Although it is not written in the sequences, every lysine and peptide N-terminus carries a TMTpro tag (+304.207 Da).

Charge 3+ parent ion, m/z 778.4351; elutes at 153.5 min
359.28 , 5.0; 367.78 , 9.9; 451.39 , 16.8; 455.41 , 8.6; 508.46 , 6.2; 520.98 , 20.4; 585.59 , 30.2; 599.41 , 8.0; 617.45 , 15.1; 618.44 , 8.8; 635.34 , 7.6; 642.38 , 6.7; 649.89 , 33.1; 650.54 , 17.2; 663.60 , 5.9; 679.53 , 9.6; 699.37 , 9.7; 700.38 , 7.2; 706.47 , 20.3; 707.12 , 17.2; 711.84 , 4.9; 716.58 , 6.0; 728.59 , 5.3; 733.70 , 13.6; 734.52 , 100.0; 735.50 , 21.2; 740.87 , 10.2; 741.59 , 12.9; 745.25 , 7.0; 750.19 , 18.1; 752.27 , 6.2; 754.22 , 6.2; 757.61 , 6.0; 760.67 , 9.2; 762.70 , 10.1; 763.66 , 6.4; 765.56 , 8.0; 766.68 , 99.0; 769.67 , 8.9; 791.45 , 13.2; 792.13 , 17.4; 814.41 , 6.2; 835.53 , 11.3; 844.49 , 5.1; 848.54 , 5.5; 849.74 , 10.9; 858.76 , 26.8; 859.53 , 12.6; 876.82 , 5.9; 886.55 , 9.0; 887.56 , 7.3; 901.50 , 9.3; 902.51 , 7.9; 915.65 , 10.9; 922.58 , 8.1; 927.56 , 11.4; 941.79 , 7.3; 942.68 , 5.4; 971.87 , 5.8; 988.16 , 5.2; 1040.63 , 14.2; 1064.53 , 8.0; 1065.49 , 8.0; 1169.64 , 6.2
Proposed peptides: {"NFLTFLEELSTPEGK": 0.99}
Mods: only the fixed ones | Formula: C95[13C]14H171N19[15N]4O32 | Monoisotopic mass: 2332.2812 Da | Mass error: +1.0 ppm | Backbone bonds with an ion: 10 of 14 | From protein: Protein TASOR (TASOR, Q9UK61) | Residues: 1348-1362 | Species: Homo sapiens | Precursor neutral mass: 2332.283 Da
Ion assignments: y4++ at 367.78 | y1 at 451.39 | y2 at 508.46 | b6++ at 520.98 | b7++ at 585.59 | b8++ at 649.89 | b3 at 679.53 | b9++ at 706.47 | y4 at 734.52 | y4 isotope at 735.50 | b10++ at 750.19 | b11-H2O++ at 791.45 | y5 at 835.53 | y6 at 922.58 | b5 at 927.56 | b6 at 1040.63 | b7 at 1169.64

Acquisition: Derived from Homo sapiens. Experimental condition: strain: HEK293T; material: cultured cells; extract: AHA-labelled newly synthesized proteins, streptavidin enrichment. Digestion of the proteins employed trypsin. For these measurements the instrument was Orbitrap Fusion Lumos and fragmentation was done by CID. The fragment scans are low resolution (about ±0.5 m/z).